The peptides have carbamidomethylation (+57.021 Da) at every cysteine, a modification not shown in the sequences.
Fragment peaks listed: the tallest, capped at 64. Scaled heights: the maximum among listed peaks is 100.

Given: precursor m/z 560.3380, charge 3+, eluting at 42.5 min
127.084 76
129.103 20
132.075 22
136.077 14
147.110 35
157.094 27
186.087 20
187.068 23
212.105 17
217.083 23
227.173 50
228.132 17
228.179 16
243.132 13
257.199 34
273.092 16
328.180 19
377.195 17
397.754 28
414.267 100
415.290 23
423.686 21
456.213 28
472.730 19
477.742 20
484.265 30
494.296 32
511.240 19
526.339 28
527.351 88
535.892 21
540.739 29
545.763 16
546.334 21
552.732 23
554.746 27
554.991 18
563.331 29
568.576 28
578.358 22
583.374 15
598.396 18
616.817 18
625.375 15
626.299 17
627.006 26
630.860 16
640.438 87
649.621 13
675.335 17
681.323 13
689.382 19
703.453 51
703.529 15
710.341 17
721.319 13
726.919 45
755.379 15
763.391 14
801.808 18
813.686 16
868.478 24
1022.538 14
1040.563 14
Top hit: LLLEGVENK[Carbamyl]LIPGLK (40%); or something unlisted (60%)
Measured neutral mass: 1677.992 Da
Fragment matches: y1 at 147.110, y4 at 414.267, y5 at 527.351, y6 at 640.438, y13++ at 726.919, b2 at 227.173, b6 at 625.375, b8 at 868.478, y1-H2O at 129.103, y7-NH3++ at 397.754, b9-NH3 at 1022.538

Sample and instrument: Sample: Homo sapiens. The protease here was trypsin. The instrument used was 6550 iFunnel Q-TOF LC/MS.